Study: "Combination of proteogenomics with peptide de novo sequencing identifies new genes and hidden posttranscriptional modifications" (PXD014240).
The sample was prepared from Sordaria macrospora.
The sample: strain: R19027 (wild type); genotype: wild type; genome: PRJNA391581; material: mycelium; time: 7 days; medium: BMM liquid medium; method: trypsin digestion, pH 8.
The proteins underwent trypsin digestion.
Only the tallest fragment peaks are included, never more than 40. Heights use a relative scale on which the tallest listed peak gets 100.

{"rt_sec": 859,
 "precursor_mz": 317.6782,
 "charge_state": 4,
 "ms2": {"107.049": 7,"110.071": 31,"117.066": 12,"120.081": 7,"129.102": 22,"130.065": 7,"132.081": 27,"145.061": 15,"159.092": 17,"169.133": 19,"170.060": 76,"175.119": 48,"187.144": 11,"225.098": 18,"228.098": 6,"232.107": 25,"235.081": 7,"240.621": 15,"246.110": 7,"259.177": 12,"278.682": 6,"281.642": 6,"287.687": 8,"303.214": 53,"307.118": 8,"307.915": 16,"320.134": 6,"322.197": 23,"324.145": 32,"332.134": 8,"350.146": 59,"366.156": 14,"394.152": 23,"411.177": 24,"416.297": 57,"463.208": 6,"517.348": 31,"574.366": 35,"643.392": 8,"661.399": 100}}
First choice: WHSPVSGTIKR (prob. 99%)
Calculated mass: 1266.6833 Da
Precursor mass error: +0.3 ppm
Explained intensity: 60%
Protein: L-tryptophan decarboxylase PsiD-like domain-containing protein (SMACR_08720, A0A8S8ZF21)
Protein positions: 329-339
Residues the ladder does not order: W1-H2, P4-V5
Peak annotations: y1 (175.12), y2 (303.21), y3 (416.30), y4 (517.35), y4^2+ (259.18), y5 (574.37), y5^2+ (287.69), y6 (661.40), b2 (324.15), b3 (411.18), y5-H2O^2+ (278.68), y6-H2O (643.39), y6-H2O^2+ (322.20), internal SG-CO (117.07), internal SG (145.06), internal HS (225.10), internal SGT-H2O (228.10), internal SGT (246.11), H immonium (110.07), W immonium (159.09)